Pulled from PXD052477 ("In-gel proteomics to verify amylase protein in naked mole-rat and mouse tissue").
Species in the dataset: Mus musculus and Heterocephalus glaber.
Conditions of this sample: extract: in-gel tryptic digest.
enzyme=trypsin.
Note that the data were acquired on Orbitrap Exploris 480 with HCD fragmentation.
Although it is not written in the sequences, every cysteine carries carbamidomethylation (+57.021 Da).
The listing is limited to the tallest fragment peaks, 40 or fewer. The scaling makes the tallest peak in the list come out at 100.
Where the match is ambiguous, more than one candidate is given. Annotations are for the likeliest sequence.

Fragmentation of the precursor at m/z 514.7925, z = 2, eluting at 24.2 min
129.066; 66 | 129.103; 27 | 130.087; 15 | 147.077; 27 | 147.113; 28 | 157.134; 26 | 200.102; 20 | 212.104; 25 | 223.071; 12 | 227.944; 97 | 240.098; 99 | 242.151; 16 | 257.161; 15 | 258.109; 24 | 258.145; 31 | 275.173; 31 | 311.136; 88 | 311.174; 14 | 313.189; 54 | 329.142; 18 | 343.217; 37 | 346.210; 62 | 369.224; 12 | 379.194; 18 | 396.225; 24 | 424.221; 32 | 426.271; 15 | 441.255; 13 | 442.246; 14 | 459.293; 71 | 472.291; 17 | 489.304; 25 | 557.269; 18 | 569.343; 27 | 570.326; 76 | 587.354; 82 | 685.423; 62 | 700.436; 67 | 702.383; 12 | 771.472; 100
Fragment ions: 771.472 y7, 240.098 b2-H2O, 311.136 b3-H2O, 587.354 y5, 570.326 y5-NH3, 459.293 y4, 700.436 y6, 346.210 y3, 313.189 internal QAI, 424.221 b4-H2O, 275.173 y2, 258.145 y2-NH3, 147.113 y1, 129.103 y1-H2O, 258.109 b2, 200.102 internal QA, 329.142 b3, 242.151 internal IQ, 257.161 y2-H2O, 130.087 y1-NH3, 426.271 internal AIQL
Possible sequences:
- EQAIQLAQK, confident
Modifications: none
Chemical formula: C44H77N13O15
Calculated monoisotopic mass: 1027.5662 Da
Precursor mass error: +4.1 ppm
Cleavages seen: 7 of 8
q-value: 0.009
Protein: Succinate--CoA ligase [ADP-forming] subunit beta, mitochondrial (Sucla2, G5BTQ7)
Residues: 217-225
Protein's organism: Heterocephalus glaber